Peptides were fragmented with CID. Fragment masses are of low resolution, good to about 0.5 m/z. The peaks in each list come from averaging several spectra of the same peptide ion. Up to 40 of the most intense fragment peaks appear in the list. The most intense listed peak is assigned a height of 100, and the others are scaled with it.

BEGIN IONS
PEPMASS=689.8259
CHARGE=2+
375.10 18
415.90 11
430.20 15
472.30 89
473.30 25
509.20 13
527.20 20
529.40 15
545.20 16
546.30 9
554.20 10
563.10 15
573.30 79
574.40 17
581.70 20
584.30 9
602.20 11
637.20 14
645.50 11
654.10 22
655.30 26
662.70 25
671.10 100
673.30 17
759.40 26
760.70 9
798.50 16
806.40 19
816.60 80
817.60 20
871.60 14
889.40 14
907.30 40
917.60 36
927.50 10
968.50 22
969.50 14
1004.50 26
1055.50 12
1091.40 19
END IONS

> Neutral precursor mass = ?
1377.637 Da [(m/z − 1.00728) × 2].

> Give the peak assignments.
375.10: b4 or y3, 472.30: y4, 473.30: y4 M+1, 545.20: b6-H2O, 563.10: b6, 573.30: y5, 574.40: y5 M+1, 602.20: b7-H2O, 673.30: b8-H2O, 759.40: y7, 798.50: y8-H2O, 806.40: b9, 816.60: y8, 817.60: y8 M+1, 889.40: b10-H2O, 907.30: b10, 917.60: y9, 1004.50: y10 or b11, 1091.40: y11

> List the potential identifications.
DTASSTGADTPLSR
Estimated probability: 0.99

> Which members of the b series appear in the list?
b6, b9 and b10.

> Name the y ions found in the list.
y4, y5, y7, y8, y9 and y11.

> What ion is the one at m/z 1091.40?
The signal at m/z 1091.40 is annotated y11: the last 11 residues (SSTGADTPLSR), charge 1+.

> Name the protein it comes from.
ATP-binding cassette transporter abc2 (abc2, Q10185), residues 827 to 840.